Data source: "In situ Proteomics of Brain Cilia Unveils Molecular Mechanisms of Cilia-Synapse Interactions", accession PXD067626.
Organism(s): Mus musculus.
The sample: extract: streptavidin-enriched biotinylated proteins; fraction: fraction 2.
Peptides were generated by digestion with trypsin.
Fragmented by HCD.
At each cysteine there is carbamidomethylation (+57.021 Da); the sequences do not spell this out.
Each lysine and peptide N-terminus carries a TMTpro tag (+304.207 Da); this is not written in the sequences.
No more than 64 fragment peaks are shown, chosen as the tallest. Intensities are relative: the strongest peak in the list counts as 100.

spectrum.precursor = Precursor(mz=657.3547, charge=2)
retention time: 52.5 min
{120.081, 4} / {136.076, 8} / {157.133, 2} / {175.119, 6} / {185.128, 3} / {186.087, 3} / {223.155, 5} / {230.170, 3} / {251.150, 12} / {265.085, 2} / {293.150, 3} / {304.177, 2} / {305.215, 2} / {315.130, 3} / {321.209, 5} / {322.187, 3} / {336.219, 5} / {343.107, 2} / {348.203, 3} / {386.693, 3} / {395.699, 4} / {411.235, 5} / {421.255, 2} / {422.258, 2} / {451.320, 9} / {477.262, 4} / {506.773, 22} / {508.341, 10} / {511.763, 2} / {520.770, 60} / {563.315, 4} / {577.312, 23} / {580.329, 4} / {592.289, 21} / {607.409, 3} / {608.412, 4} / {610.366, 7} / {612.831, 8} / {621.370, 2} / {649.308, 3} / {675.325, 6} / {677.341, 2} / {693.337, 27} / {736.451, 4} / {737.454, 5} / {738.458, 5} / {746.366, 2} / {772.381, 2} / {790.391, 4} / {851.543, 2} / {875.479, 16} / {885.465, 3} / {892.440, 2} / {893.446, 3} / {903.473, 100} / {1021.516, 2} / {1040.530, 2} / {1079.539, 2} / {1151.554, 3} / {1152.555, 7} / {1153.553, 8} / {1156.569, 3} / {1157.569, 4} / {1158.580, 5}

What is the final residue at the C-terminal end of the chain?
The residue is alanine (A).

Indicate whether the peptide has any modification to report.
Negative.

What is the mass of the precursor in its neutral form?
In daltons, 1312.695, from (m/z − 1.00728) × 2.

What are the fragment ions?
| m/z | ion |
|---|---|
| 411.235 | y4 |
| 621.370 | y6 |
| 477.262 | b2 |
| 592.289 | b3 |
| 693.337 | b4 |
| 790.391 | b5 |
| 903.473 | b6 |
| 1040.530 | b7 |
| 520.770 | b7 2+ |
| 577.312 | b8 2+ |
| 612.831 | b9 2+ |
| 675.325 | b4-H2O |
| 772.381 | b5-H2O |
| 885.465 | b6-H2O |
| 511.763 | b7-H2O 2+ |
| 875.479 | a6 |
| 157.133 | int. LA-CO |
| 185.128 | int. LA |
| 223.155 | int. LH-CO |
| 251.150 | int. LH |
| 322.187 | int. HLA |
| 348.203 | int. PLH |
| 305.215 | cleaved tag |

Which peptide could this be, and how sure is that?
GDDTPLHLAA 99%

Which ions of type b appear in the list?
b2, b3, b4, b5, b6, b7, b8 and b9.

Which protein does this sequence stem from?
Scaffold protein ILK (Ilk, O55222), residues 66 to 75.